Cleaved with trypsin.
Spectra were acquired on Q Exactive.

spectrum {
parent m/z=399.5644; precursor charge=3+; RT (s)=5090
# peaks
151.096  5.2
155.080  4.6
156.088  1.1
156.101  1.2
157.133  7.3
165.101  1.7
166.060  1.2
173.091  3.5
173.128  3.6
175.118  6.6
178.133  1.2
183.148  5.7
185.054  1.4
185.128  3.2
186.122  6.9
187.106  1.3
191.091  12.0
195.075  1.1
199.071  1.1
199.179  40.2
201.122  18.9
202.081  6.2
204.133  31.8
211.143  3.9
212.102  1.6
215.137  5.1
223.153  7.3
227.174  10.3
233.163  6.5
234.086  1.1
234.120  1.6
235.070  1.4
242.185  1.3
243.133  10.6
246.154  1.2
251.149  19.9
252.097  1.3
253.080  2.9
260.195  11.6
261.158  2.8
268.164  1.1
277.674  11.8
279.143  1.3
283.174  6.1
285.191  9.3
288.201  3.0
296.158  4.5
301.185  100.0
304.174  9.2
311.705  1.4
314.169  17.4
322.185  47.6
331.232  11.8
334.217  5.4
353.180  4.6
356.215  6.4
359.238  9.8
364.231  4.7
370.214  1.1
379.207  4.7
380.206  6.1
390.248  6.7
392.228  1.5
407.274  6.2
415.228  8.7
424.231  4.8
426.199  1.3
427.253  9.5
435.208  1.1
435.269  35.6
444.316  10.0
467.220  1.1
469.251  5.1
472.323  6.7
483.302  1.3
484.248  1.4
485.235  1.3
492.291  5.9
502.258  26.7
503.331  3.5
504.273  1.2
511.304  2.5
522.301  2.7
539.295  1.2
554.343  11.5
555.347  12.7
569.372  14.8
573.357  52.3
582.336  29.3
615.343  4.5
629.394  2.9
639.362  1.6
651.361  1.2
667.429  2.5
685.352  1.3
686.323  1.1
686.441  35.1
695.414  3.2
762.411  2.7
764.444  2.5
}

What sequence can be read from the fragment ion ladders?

The neutral mass calculated from the precursor m/z 399.5644 and charge 3+ is 1195.671 Da.

y ladder (C-terminus first), start = water + proton (19.018):
y2 204.133: +185.115 = maybe G + K; order not shown
y3 301.185: +97.052 = P
y4 415.228: +114.043 = N
y5 502.258: +87.030 = S
y6 615.343: +113.085 = L/I
y7 762.411: +147.068 = F
Delta (MH+ - last y): 434.27 = a gap (residues unknown)

For the b series, read from the N-terminus and start from a proton (1.007):
b2 185.128: +184.121 = maybe A + L/I; order not shown
b3 322.185: +137.057 = H
b4 435.269: +113.084 = L/I
b5 582.336: +147.067 = F
b6 695.414: +113.078 = L/I

These singly charged ions give only part of the sequence: {184.121}HLFLSNP{185.115}. Read L as L or I.

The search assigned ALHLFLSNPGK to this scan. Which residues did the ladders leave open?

184.121 = AL (calculated 184.121)
185.115 = GK (calculated 185.116)
The whole peptide comes to 1195.671 Da, against 1195.671 measured.

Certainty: secure
Fragment matches:
- 204.133: y2+
- 301.185: y3+
- 151.096: y3++
- 415.228: y4+
- 502.258: y5+
- 615.343: y6+
- 762.411: y7+
- 185.128: b2+
- 322.185: b3+
- 435.269: b4+
- 582.336: b5+
- 695.414: b6+
- 186.122: y2-H2O+
- 187.106: y2-NH3+
- 283.174: y3-H2O+
- 484.248: y5-H2O+
- 485.235: y5-NH3+
- 304.174: b3-H2O+
- 764.444: b7-H2O+
- 157.133: a2+
- 407.274: a4+
- 554.343: a5+
- 667.429: a6+
- 364.231: int LHL